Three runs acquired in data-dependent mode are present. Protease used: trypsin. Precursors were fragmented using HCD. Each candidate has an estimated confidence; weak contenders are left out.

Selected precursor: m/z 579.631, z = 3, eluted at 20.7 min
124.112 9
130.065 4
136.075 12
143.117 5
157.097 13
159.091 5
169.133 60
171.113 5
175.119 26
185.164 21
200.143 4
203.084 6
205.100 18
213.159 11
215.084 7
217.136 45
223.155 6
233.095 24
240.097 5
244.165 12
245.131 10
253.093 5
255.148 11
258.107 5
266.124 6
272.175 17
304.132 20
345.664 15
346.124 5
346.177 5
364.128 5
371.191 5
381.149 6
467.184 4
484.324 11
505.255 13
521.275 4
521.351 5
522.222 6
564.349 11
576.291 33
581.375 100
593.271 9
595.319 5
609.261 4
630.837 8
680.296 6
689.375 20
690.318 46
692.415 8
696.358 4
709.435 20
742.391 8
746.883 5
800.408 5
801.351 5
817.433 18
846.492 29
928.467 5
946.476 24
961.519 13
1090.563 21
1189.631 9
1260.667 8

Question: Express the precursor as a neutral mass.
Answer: Neutral mass = 3 × (m/z − 1.00728) = 1735.871 Da.

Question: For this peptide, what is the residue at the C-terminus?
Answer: Residue: arginine (R).

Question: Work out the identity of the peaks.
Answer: {"175.119": "y1+ +R", "484.324": "y4+ +PLV", "581.375": "y5+ +P", "709.435": "y6+ +Q", "846.492": "y7+ +H", "961.519": "y8+ +D", "1090.563": "y9+ +E", "1189.631": "y10+ +V", "595.319": "y10++", "1260.667": "y11+ +A", "630.837": "y11++", "696.358": "y12++ +M", "746.883": "y13++ +T", "245.131": "b2+ +IM", "346.177": "b3+ +T", "564.349": "y5-NH3+", "217.136": "a2+", "304.132": "internal-TMA", "381.149": "internal-DHQ"}

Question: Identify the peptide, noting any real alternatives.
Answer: {"IMTMAVEDHQPPLVR": "firm, 99%"}

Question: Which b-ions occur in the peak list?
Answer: b2 and b3.